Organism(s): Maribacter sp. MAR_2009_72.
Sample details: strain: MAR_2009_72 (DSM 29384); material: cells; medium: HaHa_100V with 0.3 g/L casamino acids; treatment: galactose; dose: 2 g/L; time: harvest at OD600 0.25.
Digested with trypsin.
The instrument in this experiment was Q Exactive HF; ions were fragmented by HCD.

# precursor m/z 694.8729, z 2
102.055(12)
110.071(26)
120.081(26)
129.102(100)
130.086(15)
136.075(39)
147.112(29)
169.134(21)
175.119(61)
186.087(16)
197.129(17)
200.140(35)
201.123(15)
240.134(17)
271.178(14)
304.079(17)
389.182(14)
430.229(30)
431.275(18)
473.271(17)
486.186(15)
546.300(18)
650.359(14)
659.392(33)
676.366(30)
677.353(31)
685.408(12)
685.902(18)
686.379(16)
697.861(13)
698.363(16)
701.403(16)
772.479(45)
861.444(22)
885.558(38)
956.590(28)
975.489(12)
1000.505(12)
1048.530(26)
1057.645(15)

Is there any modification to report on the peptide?
Modifications to report: none.

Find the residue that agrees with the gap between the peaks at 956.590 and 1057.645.
Between the peaks lies a gap of 101.055, matching threonine (T), for which the residue mass is 101.048.

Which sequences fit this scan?
DSETALLLDQKR (0.99)

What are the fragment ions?
y_1 = 175.119 | y_6 = 772.479 | y_7 = 885.558 | y_5 = 659.392 | y_8 = 956.590 | y_4 = 546.300 | y_3 = 431.275 | y_9 = 1057.645 | b_5-H2O = 486.186 | immonium E = 102.055

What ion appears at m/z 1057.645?
The ion y_9 gives the peak at m/z 1057.645; it corresponds to the last 9 residues (TALLLDQKR), charge 1+.

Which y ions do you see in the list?
y1, y3, y4, y5, y6, y7, y8 and y9.

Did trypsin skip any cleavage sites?
Uncut after K11; total 1.

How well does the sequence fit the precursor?
Computed m/z 694.8726, giving +0.4 ppm error.